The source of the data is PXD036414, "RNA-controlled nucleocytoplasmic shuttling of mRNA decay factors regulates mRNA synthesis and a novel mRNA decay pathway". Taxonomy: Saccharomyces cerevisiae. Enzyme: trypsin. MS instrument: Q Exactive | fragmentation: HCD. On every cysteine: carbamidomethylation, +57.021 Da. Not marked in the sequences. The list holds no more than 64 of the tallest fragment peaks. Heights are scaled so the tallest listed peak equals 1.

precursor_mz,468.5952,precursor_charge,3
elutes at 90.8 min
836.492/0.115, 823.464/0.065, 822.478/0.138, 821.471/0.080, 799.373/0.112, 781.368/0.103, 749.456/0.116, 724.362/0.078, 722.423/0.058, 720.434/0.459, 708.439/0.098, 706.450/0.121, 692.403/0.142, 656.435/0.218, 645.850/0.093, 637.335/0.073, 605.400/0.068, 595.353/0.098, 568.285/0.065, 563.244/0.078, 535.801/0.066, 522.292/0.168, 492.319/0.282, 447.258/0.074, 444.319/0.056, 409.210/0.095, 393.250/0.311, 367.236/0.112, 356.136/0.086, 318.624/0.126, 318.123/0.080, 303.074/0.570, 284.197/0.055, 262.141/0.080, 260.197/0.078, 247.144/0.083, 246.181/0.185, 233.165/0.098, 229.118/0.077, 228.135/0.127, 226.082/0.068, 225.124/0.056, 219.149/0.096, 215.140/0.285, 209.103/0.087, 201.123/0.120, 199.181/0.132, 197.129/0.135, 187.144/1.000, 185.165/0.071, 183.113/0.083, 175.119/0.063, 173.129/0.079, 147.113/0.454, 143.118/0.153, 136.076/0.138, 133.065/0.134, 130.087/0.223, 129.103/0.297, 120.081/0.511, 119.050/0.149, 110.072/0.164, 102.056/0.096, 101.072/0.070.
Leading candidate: IW[Dioxidation]HVSGSLVFVK (prob. 85%); other (prob. 15%)
Modified residues: dioxidation on W2; Molecular formula: C67H102N16O17; Calculated mass: 1402.7609 Da; Precursor mass error: +2.1 ppm; Explained intensity: 34%; Bond coverage: 8 of 11; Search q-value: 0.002; From protein: Eukaryotic translation initiation factor 2A (YGR054W, P53235); Precursor neutral mass: 1402.764 Da
Marked peaks: 147.11 y1 +K, 246.18 y2 +V, 393.25 y3 +F, 197.13 y3^2, 492.32 y4 +V, 605.40 y5 +L, 749.46 y7 +GS, 836.49 y8 +S, 645.85 y11^2 +W[Dioxidation]HV, 568.29 b4, 799.37 b7 +SGS, 129.10 y1-18, 130.09 y1-17, 637.34 y11-17^2, 781.37 b7-18, 447.26 internal SLVF, 110.07 immonium H, 120.08 immonium F